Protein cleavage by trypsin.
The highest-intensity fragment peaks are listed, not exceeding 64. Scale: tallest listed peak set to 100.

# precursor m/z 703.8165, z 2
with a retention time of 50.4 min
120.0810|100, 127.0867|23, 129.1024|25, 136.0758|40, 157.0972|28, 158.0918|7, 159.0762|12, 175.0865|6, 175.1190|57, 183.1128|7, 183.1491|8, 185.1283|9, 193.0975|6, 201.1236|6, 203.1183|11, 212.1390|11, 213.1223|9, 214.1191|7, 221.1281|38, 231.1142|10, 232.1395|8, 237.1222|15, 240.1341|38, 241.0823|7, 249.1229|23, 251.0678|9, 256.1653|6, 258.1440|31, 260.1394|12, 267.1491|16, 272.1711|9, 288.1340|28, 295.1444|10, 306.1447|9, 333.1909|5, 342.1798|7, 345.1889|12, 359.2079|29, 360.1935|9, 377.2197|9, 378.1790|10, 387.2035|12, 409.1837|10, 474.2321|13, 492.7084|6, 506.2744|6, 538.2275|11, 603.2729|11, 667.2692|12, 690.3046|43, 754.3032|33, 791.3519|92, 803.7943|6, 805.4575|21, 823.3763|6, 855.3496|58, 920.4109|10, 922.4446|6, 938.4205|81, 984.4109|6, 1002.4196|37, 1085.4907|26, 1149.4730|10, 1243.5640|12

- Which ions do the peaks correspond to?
  120.0810 (F immonium), 129.1024 (a2), 157.0972 (b2), 158.0918 (y1-17), 159.0762 (internal GT), 175.1190 (y1), 221.1281 (internal TF-28), 231.1142 (internal TF-18), 240.1341 (b3-18), 249.1229 (internal TF), 258.1440 (b3), 267.1491 (internal FF-28), 288.1340 (internal GTF-18), 295.1444 (internal FF), 306.1447 (internal GTF), 345.1889 (y3-64), 387.2035 (b4-18), 409.1837 (y3), 474.2321 (y4-64), 492.7084 (y8-18(2+)), 538.2275 (y4), 603.2729 (y5-64), 667.2692 (y5), 690.3046 (y6-64), 754.3032 (y6), 791.3519 (y7-64), 855.3496 (y7), 938.4205 (y8-64), 984.4109 (y8-18), 1002.4196 (y8), 1085.4907 (y9-64), 1149.4730 (y9), 1243.5640 (y11-64)

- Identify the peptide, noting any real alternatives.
  VGTFFTSEESM[Oxidation]R
Probability: 99%
Lower-ranked matches: none close